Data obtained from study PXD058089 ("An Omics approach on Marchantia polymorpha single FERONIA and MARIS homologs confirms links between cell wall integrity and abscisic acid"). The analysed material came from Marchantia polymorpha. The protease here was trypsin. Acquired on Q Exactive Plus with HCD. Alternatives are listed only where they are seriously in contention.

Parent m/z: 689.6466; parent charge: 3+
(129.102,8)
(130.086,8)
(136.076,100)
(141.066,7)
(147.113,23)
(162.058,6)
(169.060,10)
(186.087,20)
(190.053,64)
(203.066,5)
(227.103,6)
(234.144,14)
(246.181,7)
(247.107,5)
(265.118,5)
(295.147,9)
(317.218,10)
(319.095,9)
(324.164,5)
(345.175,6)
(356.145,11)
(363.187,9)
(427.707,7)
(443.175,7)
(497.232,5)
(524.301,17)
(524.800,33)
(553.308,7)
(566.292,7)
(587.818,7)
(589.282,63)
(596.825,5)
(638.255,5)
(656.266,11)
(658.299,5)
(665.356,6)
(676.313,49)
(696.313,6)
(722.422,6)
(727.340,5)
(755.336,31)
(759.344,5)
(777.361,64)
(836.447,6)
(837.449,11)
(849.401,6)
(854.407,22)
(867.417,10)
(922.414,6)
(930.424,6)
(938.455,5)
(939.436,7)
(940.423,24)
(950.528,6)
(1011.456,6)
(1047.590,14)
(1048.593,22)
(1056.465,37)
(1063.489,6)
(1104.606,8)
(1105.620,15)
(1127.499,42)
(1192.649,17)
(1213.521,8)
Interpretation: (ac)-M(ox)ELSHVVSDAYTSPEESK
Confidence: 99%
Mods: acetylation on the N-terminus and oxidation on M1
Molecular formula: C87H135N21O35S
Calculated monoisotopic mass: 2065.9150 Da
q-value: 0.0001
Fragment matches: 129.102 -> y1-H2O | 130.086 -> y1-NH3 | 136.076 -> immonium Y | 147.113 -> y1 | 162.058 -> a1 | 190.053 -> b1 | 203.066 -> SD internal | 227.103 -> PE internal | 234.144 -> y2 | 247.107 -> YT-H2O internal | 265.118 -> YT internal | 295.147 -> y5 2+ | 319.095 -> b2 | 324.164 -> SHV internal | 345.175 -> y3-H2O | 356.145 -> PEE internal | 363.187 -> y3 | 427.707 -> b7 2+ | 443.175 -> SPEE internal | 497.232 -> y9-H2O 2+ | 589.282 -> y5 | 638.255 -> b5-H2O | 656.266 -> b5 | 658.299 -> y6-H2O | 676.313 -> y6 | 696.313 -> b12 2+ | 727.340 -> a6 | 755.336 -> b6 | 759.344 -> y7-H2O | 777.361 -> y7 | 854.407 -> b7 | 922.414 -> y8-H2O | 939.436 -> y17 2+ | 940.423 -> y8 | 1011.456 -> y9 | 1056.465 -> b9 | 1127.499 -> b10 | 1213.521 -> y11